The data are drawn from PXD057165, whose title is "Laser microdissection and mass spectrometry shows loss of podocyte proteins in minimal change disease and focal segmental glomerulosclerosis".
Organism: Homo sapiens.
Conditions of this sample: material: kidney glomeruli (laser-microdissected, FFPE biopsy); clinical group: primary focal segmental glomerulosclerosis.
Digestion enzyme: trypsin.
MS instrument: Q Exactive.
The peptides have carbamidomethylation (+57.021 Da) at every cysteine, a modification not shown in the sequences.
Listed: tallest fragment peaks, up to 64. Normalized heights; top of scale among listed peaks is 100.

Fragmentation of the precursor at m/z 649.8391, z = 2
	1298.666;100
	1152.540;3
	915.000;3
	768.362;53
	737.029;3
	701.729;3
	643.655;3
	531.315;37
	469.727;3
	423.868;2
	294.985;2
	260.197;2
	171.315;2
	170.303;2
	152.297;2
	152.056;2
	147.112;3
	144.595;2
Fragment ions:
prec 1298.666
b8 768.362
y5 531.315
y1 147.112
y2 260.197
Peptide call: GP(ox)P(ox)GVRGDP(ox)GTLK, long shot